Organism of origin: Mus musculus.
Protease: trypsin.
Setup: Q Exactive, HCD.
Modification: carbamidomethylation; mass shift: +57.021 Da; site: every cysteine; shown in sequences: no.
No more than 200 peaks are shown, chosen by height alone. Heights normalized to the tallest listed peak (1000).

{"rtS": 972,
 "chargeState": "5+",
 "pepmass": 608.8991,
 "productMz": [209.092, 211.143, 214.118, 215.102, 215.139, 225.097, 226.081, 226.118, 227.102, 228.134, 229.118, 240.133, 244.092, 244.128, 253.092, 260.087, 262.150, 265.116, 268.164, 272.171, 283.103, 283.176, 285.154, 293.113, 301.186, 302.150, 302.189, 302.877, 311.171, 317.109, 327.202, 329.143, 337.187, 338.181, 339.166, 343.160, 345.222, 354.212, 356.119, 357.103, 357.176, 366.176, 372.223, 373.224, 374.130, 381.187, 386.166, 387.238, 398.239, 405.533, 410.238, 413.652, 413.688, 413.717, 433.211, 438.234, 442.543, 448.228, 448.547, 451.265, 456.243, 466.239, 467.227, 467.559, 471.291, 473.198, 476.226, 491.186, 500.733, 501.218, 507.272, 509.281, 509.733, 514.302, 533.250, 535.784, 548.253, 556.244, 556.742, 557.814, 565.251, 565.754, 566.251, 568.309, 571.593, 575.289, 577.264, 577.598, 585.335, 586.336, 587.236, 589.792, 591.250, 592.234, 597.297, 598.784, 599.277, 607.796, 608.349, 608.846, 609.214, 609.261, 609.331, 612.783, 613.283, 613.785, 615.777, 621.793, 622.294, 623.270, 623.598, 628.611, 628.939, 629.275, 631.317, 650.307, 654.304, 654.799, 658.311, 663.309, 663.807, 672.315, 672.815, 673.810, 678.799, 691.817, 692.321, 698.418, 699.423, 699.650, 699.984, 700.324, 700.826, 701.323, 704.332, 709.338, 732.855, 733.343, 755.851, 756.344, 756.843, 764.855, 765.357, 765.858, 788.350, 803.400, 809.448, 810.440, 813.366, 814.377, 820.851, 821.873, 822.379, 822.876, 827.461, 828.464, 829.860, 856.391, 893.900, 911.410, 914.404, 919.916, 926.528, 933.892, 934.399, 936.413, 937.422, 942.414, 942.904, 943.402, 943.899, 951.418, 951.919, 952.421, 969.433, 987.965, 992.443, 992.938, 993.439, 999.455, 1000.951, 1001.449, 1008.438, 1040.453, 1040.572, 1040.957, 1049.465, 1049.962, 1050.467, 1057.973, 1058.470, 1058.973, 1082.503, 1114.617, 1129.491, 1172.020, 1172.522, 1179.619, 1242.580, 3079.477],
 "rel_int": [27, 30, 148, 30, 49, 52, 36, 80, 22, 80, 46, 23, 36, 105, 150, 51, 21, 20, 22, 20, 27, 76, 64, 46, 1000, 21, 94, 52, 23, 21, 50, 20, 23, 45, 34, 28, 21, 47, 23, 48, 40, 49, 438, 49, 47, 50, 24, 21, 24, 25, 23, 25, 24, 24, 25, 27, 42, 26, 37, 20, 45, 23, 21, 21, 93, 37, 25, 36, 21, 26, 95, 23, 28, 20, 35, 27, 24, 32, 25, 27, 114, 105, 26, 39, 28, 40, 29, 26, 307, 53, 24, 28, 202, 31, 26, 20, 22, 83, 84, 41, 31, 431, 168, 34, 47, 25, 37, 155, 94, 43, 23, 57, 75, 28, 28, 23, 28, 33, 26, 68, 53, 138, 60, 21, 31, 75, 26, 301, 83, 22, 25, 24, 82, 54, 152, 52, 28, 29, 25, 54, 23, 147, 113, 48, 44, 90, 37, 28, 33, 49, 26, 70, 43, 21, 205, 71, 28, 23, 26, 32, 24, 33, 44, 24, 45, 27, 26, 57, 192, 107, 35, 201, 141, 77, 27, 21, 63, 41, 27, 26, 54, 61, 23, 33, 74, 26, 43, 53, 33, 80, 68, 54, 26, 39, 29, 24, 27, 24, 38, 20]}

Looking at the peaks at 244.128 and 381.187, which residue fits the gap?
gap=137.059; residue=histidine (H); residue mass=137.059

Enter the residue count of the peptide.
Its length is 28 residues.

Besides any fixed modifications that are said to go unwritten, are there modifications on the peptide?
Yes, specifically deamidation on N2 and oxidation on M7.

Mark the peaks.
mz,ion
301.186,y3
372.223,y4
471.291,y5
585.335,y6
698.418,y7
827.461,y8
926.528,y9
1040.572,y10
244.128,b2
381.187,b3
509.281,b4
914.404,b7
501.218,b8^2
1129.491,b9
565.251,b9^2
1242.580,b10
621.793,b10^2
672.315,b11^2
448.547,b11^3
700.826,b12^2
764.855,b13^2
821.873,b14^2
548.253,b14^3
577.264,b15^3
893.900,b16^2
951.418,b17^2
1000.951,b18^2
1057.973,b19^2
1172.020,b21^2
283.176,y3-H2O
354.212,y4-H2O
568.309,y6-NH3
809.448,y8-H2O
810.440,y8-NH3
226.118,b2-H2O
227.102,b2-NH3
556.244,b9-H2O^2
612.783,b10-H2O^2
613.283,b10-NH3^2
663.309,b11-H2O^2
691.817,b12-H2O^2
755.851,b13-H2O^2
756.344,b13-NH3^2
813.366,b14-NH3^2
856.391,b15-H2O^2
942.414,b17-H2O^2
942.904,b17-NH3^2
992.443,b18-NH3^2
1049.465,b19-NH3^2
214.118,internal-VN
215.102,internal-DV
215.139,internal-LT
225.097,internal-N(+0.98)H-CO
228.134,internal-IN
229.118,internal-VE
253.092,internal-N(+0.98)H
260.087,internal-SGD
268.164,internal-VAP
285.154,internal-NVA
327.202,internal-INV
329.143,internal-DVN
339.166,internal-EIN-H2O
343.160,internal-NVE
357.176,internal-EIN
374.130,internal-NSGD
386.166,internal-GDVN
398.239,internal-INVA
456.243,internal-NVEI
302.189,y3 isotope
373.224,y4 isotope
556.742,b9-H2O^2 isotope
565.754,b9^2 isotope
566.251,b9^2 2nd isotope
577.598,b15^3 isotope
586.336,y6 isotope
613.785,b10-NH3^2 isotope
622.294,b10^2 isotope
663.807,b11-H2O^2 isotope
672.815,b11^2 isotope
692.321,b12-H2O^2 isotope
699.423,y7 isotope
701.323,b12^2 isotope
756.843,b13-NH3^2 isotope
765.357,b13^2 isotope
765.858,b13^2 2nd isotope
822.379,b14^2 isotope
822.876,b14^2 2nd isotope
828.464,y8 isotope
943.402,b17-NH3^2 isotope
943.899,b17-NH3^2 2nd isotope
951.919,b17^2 isotope
952.421,b17^2 2nd isotope
992.938,b18-NH3^2 isotope
993.439,b18-NH3^2 2nd isotope
1001.449,b18^2 isotope
1049.962,b19-NH3^2 isotope
1050.467,b19-NH3^2 2nd isotope
1058.470,b19^2 isotope
1058.973,b19^2 2nd isotope
1172.522,b21^2 isotope

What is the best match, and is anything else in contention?
KN(+0.98)HKEEM(+15.99)SQLTGQNSGDVNVEINVAPGK (85%) or KNHKEEM(+15.99)SQ(+0.98)LTGQNSGDVNVEINVAPGK (10%)
Positional isomers that this scan does not fully resolve.

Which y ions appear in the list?
y3, y4, y5, y6, y7, y8, y9 and y10.

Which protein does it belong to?
Keratin, type I cytoskeletal 9 (KRT9, P35527, Homo sapiens), residues 290 to 317.

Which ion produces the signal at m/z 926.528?
Peak m/z 926.528 -> y9: the last 9 residues (VEINVAPGK), charge 1+.

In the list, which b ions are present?
b2, b3, b4, b7, b8, b9, b10, b11, b12, b13, b14, b15, b16, b17, b18, b19 and b21.